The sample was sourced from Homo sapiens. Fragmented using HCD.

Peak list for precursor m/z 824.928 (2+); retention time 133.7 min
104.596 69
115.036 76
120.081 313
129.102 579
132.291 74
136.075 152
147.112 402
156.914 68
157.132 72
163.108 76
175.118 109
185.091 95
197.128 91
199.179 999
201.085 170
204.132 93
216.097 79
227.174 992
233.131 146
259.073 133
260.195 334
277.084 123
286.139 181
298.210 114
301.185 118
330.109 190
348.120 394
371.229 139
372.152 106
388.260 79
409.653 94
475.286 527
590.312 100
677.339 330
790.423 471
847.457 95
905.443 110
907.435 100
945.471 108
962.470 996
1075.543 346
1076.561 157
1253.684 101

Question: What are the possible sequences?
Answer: LLAEM(+15.99)LGDLSDSQLK - very high, 99%

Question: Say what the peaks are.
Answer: 199.179 [a2], 962.470 [y9], 227.174 [b2], 129.102 [y1-H2O], 475.286 [y4], 790.423 [y7], 147.112 [y1], 348.120 [int AEM(+15.99)], 1075.543 [y10], 260.195 [y2], 677.339 [y6], 330.109 [int AEM(+15.99)-H2O], 286.139 [int LGD], 201.085 [int AE], 371.229 [y3-NH3], 259.073 [int EM(+15.99)-H2O], 277.084 [int EM(+15.99)], 298.210 [b3], 905.443 [y8], 590.312 [y5], 216.097 [int SQ], 388.260 [y3]

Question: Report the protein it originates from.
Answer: Eukaryotic translation initiation factor 3 subunit K (EIF3K, Q9UBQ5), residues 157 to 171.

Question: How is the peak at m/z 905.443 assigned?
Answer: Identity of m/z 905.443: y8 - the last 8 residues (DLSDSQLK), charge 1+.